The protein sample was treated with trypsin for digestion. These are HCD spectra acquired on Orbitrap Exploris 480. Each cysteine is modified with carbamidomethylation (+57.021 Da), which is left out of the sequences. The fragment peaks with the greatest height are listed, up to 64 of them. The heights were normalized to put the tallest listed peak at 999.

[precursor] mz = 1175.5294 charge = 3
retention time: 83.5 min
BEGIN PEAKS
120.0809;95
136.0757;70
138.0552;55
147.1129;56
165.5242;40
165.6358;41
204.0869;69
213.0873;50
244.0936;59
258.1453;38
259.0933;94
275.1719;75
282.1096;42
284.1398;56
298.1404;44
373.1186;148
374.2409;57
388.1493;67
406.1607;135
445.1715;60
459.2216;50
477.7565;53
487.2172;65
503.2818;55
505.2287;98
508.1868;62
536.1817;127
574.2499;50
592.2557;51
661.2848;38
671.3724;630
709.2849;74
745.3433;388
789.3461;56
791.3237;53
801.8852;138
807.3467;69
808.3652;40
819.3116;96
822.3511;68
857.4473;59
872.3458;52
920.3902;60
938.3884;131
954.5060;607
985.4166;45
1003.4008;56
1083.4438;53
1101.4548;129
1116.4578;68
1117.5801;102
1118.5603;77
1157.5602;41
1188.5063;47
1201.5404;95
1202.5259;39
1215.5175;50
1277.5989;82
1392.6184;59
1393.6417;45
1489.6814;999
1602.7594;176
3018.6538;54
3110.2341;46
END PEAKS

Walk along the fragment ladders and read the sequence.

Precursor at m/z 1175.5294 and 3+, hence neutral mass 3523.566 Da.

Starting from water plus a proton (19.018), the y series reads from the C-terminus:
y1 147.1129: +128.0951 = K
y2 275.1719: +128.0590 = Q
y3 374.2409: +99.0690 = V
y4 503.2818: +129.0409 = E
y6 671.3724: +168.0906 = a gap that may be A + P (this step gives no order)
y7 857.4473: +186.0749 = W
y8 954.5060: +97.0587 = P
y9 1117.5801: +163.0741 = Y
y10 1277.5989: +160.0188 = C(+57.02)
y11 1392.6184: +115.0195 = D
y12 1489.6814: +97.0630 = P
y13 1602.7594: +113.0780 = L/I
Mass difference, last y ion to MH+: 1921.81 = a gap, left open

b series, read from the N-terminus, beginning at a proton (1.007):
b2 259.0933: +258.0860 = possibly E + E
b3 406.1607: +147.0674 = F
b4 505.2287: +99.0680 = V
b5 592.2557: +87.0270 = S
b7 807.3467: +215.0910 = a gap that may be N + T, or Q + S (this step gives no order)
b8 938.3884: +131.0417 = M
b9 1101.4548: +163.0664 = Y

Across the two ladders, b 1101.4548 to the complement of y 1602.7594: 821.37 = a gap, left open

These steps get as far as [gap 258.0860]FVS[gap 215.0910]MY[gap 821.37]LPDCYPW[gap 168.0906]EVQK, leaving the gaps open. L is written for L/I.

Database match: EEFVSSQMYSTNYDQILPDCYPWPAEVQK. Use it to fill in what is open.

- EE: calculated 258.085, observed 258.0860
- SQ: calculated 215.091, observed 215.0910
- STNYDQI: calculated 821.356, observed 821.37
- PA: calculated 168.090, observed 168.0906
Its calculated mass is 3523.559 Da, and the precursor gives 3523.566.

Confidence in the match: 99%
Peak annotations: y12 (1489.6814) | y6 (671.3724) | y8 (954.5060) | y12++ (745.3433) | y13 (1602.7594) | internal PDC (373.1186) | y13++ (801.8852) | b3 (406.1607) | b8 (938.3884) | b9 (1101.4548) | internal PDCY (536.1817) | y9 (1117.5801) | b4 (505.2287) | internal PDCYPW (819.3116) | Imm-F (120.0809) | b2 (259.0933) | y10 (1277.5989) | y2 (275.1719) | Imm-Y (136.0757) | b7 (807.3467) | b3-H2O (388.1493) | b4-H2O (487.2172) | b8-H2O (920.3902) | y11 (1392.6184) | y7 (857.4473) | internal DQ (244.0936) | y3 (374.2409) | internal PW (284.1398) | b7-H2O (789.3461) | y1 (147.1129) | y4 (503.2818) | b9-H2O (1083.4438) | y8++ (477.7565) | b5 (592.2557) | internal PD (213.0873) | b5-H2O (574.2499) | internal PAE (298.1404) | b6-H2O (661.2848) | y2-NH3 (258.1453)